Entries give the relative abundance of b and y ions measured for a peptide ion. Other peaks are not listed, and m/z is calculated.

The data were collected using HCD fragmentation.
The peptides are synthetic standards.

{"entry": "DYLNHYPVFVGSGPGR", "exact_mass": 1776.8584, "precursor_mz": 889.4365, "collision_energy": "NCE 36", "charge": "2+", "peaks": {"175.119": [3, "y1"],"279.098": [16, "b2"],"329.193": [3, "y3"],"386.215": [4, "y4"],"392.182": [5, "b3"],"473.247": [2, "y5"],"506.225": [2, "b4"],"530.268": [7, "y6"],"629.337": [5, "y7"],"643.283": [12, "b5"],"776.405": [8, "y8"],"806.347": [4, "b6"],"875.473": [3, "y9"],"972.526": [100, "y10"],"1135.589": [28, "y11"],"1272.648": [7, "y12"],"1386.691": [5, "y13"]}}

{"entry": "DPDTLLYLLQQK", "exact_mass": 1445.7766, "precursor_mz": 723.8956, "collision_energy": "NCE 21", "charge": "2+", "peaks": {"147.113": [15, "y1"],"213.087": [12, "b2"],"275.171": [13, "y2"],"328.114": [23, "b3"],"403.230": [32, "y3"],"429.162": [45, "b4"],"516.314": [30, "y4"],"542.246": [57, "b5"],"629.398": [34, "y5"],"655.330": [76, "b6"],"666.382": [32, "y11++"],"792.461": [89, "y6"],"818.393": [22, "b7"],"905.545": [100, "y7"],"931.477": [22, "b8"],"1018.630": [77, "y8"],"1044.561": [36, "b9"],"1119.677": [32, "y9"],"1300.678": [11, "b11"]}}

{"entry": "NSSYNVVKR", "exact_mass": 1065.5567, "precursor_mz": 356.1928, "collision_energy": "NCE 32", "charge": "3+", "peaks": {"175.119": [70, "y1"],"201.645": [6, "y3++"],"202.082": [6, "b2"],"251.179": [8, "y4++"],"303.214": [70, "y2"],"308.200": [28, "y5++"],"389.732": [42, "y6++"],"402.282": [100, "y3"],"433.248": [8, "y7++"],"452.178": [1, "b4"],"476.764": [2, "y8++"],"501.351": [61, "y4"],"615.394": [87, "y5"],"778.457": [12, "y6"],"865.489": [2, "y7"]}}

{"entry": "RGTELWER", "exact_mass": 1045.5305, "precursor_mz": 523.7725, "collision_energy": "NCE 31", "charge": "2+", "peaks": {"175.119": [100, "y1"],"214.130": [2, "b2"],"304.162": [6, "y2"],"372.195": [2, "b6++"],"444.220": [24, "b4"],"490.241": [7, "y3"],"557.304": [41, "b5"],"603.325": [27, "y4"],"732.367": [6, "y5"],"743.383": [42, "b6"],"833.415": [7, "y6"],"872.426": [78, "b7"],"890.437": [45, "y7"]}}

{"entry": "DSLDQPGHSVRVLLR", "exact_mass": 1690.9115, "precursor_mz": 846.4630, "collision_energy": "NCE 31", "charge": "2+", "peaks": {"175.119": [13, "y1"],"203.066": [1, "b2"],"288.203": [1, "y2"],"316.150": [1, "b3"],"401.287": [1, "y3"],"431.177": [3, "b4"],"490.312": [1, "y8++"],"500.355": [2, "y4"],"518.822": [1, "y9++"],"559.236": [1, "b5"],"567.349": [12, "y10++"],"596.789": [1, "b11++"],"631.378": [100, "y11++"],"646.323": [1, "b12++"],"688.891": [3, "y12++"],"702.865": [1, "b13++"],"745.434": [1, "y13++"],"759.407": [1, "b14++"],"788.950": [58, "y14++"],"842.557": [1, "y7"],"850.369": [1, "b8"],"1133.690": [2, "y10"],"1404.723": [1, "b13"],"1517.807": [5, "b14"]}}

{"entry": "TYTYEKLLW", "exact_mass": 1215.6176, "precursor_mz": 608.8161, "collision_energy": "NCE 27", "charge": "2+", "peaks": {"205.097": [100, "y1"],"265.118": [36, "b2"],"318.181": [10, "y2"],"366.166": [6, "b3"],"558.292": [4, "y8++"],"559.360": [6, "y4"],"688.403": [11, "y5"],"851.466": [20, "y6"],"899.451": [16, "b7"],"952.514": [53, "y7"],"1012.535": [48, "b8"]}}

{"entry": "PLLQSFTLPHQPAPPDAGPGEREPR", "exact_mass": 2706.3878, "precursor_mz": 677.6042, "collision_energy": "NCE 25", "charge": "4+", "peaks": {"175.119": [3, "y1"],"211.144": [31, "b2"],"272.172": [26, "y2"],"324.228": [13, "b3"],"426.546": [5, "y12+++"],"449.230": [2, "y8++"],"452.287": [10, "b4"],"484.749": [36, "y9++"],"525.262": [3, "y15+++"],"539.319": [3, "b5"],"567.819": [11, "b10++"],"590.789": [3, "y11++"],"603.299": [17, "y17+++"],"631.848": [48, "b11++"],"639.315": [13, "y12++"],"640.994": [3, "y18+++"],"674.677": [6, "y19+++"],"715.893": [7, "b13++"],"723.360": [100, "y14++"],"723.699": [6, "y20+++"],"752.710": [28, "y21+++"],"787.390": [9, "y15++"],"795.396": [24, "y22+++"],"812.748": [15, "b23+++"],"833.091": [37, "y23+++"],"855.919": [4, "y16++"],"870.459": [12, "b16++"],"870.786": [6, "y24+++"],"900.519": [3, "b8"],"904.445": [8, "y17++"],"1134.631": [4, "b10"]}}

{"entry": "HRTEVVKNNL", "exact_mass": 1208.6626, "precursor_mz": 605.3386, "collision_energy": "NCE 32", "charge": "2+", "peaks": {"294.167": [26, "b2"],"360.188": [20, "y3"],"482.770": [62, "b8++"],"488.283": [30, "y4"],"539.791": [62, "b9++"],"623.326": [50, "b5"],"722.394": [100, "b6"],"850.489": [85, "b7"],"964.532": [35, "b8"]}}

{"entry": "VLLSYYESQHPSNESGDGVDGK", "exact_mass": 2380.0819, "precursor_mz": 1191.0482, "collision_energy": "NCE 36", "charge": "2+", "peaks": {"147.113": [14, "y1"],"204.134": [66, "y2"],"213.160": [100, "b2"],"319.161": [59, "y3"],"326.244": [16, "b3"],"413.276": [12, "b4"],"418.230": [10, "y4"],"475.251": [44, "y5"],"576.339": [5, "b5"],"590.278": [5, "y6"],"647.299": [20, "y7"],"734.332": [21, "y8"],"863.374": [9, "y9"],"868.445": [5, "b7"],"977.417": [9, "y10"],"1064.449": [12, "y11"],"1161.502": [64, "y12"],"1513.651": [7, "y15"]}}

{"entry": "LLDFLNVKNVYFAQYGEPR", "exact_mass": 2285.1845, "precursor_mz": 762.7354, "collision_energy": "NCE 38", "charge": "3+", "peaks": {"175.119": [14, "y1"],"227.175": [21, "b2"],"272.172": [100, "y2"],"342.202": [30, "b3"],"401.214": [4, "y3"],"458.236": [38, "y4"],"489.271": [9, "b4"],"602.355": [4, "b5"],"621.299": [48, "y5"],"716.398": [6, "b6"],"736.370": [3, "y12++"],"749.358": [31, "y6"],"815.466": [8, "b7"],"820.395": [45, "y7"],"943.561": [1, "b8"],"967.463": [39, "y8"],"1057.604": [7, "b9"],"1130.526": [25, "y9"],"1156.672": [6, "b10"],"1229.595": [9, "y10"],"1319.736": [2, "b11"],"1343.638": [18, "y11"],"1471.733": [8, "y12"],"1570.801": [2, "y13"],"1684.844": [1, "y14"]}}